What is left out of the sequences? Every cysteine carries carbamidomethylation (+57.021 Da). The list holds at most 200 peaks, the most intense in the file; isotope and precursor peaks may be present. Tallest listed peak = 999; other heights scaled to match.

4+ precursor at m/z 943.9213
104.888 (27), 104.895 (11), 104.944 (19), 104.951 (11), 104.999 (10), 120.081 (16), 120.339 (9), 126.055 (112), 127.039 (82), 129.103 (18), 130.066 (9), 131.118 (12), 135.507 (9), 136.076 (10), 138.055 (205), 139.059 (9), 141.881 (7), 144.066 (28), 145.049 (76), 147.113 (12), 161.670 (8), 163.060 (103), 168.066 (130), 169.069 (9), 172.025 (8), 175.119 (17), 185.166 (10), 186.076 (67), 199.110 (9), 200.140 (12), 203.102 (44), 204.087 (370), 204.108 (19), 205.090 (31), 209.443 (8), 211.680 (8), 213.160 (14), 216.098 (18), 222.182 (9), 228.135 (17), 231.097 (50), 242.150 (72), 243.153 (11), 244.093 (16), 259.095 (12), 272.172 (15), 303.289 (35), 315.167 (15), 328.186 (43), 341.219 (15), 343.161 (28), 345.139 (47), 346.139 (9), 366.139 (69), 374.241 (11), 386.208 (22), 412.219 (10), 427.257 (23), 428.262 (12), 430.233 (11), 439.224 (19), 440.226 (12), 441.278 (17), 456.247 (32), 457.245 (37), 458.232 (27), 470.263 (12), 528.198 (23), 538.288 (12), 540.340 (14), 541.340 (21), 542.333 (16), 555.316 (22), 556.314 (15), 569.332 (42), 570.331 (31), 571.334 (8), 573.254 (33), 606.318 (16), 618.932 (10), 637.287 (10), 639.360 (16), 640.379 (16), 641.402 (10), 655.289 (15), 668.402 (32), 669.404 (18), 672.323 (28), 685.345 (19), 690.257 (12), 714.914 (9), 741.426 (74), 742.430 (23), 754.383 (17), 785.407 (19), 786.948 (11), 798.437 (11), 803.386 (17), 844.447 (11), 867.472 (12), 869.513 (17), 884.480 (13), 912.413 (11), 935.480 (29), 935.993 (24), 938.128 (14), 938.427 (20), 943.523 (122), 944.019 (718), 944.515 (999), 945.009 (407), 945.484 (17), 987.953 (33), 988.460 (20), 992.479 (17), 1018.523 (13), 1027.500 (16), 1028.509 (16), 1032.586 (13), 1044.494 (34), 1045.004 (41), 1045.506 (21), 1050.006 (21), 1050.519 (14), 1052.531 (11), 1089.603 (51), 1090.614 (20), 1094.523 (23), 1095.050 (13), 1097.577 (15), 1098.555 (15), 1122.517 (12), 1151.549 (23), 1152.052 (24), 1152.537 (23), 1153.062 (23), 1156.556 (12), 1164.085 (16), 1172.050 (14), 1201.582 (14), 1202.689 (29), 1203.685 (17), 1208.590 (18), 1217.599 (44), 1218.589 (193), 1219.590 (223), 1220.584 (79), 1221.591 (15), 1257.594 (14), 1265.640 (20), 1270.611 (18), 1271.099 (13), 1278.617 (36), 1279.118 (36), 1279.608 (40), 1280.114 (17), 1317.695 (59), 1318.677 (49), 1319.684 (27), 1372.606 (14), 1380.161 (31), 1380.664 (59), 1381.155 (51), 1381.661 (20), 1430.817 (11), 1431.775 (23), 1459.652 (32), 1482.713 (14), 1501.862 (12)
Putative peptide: TENLDVIVN[+1216.4229]VSDTESWDQHVQK
ID confidence: 90%
Formula: C155H246N32O76
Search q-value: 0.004
Organism: Homo sapiens
Precursor neutral mass: 3771.656 Da
Fragment ions:
  129.103 y1-H2O
  138.055 oxonium HexNAc fragment
  139.059 oxonium HexNAc fragment iso1
  144.066 oxonium HexNAc fragment
  147.113 y1
  168.066 oxonium HexNAc-2H2O
  169.069 oxonium HexNAc-2H2O iso1
  185.166 VI-CO internal
  186.076 oxonium HexNAc-H2O
  200.140 NL-CO internal
  203.102 a2
  204.087 oxonium HexNAc
  205.090 oxonium HexNAc iso1
  213.160 VI internal
  216.098 EN-CO internal
  228.135 NL internal
  231.097 b2
  244.093 EN internal
  328.186 LDV internal
  343.161 NLD internal
  345.139 b3
  346.139 b3 iso1
  366.139 oxonium HexHexNAc
  427.257 DVIV internal
  428.262 DVIV internal iso1
  430.233 a4
  458.232 b4
  528.198 oxonium Hex2HexNAc
  573.254 b5
  639.360 y5
  655.289 b6-NH3
  672.323 b6
  754.383 y6
  785.407 b7
  884.480 b8
  992.479 y17++
  1027.500 y8
  1028.509 y8 iso1
  1050.006 y18++
  1097.577 b10
  1219.590 y21-NH3++
  1257.594 y10
  1278.617 Y0++
  1279.118 Y0++ iso1
  1372.606 y11
  1380.161 Y1++
  1380.664 Y1++ iso1
  1381.155 Y1++ iso2
  1381.661 Y1++ iso3
  1459.652 y12

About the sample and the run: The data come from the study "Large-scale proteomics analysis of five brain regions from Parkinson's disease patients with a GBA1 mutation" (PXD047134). The sample comes from Homo sapiens. Sample conditions: material: brain tissue; clinical group: idiopathic Parkinson's disease. Digestion enzyme: trypsin. Spectra were recorded on Q Exactive HF using HCD fragmentation.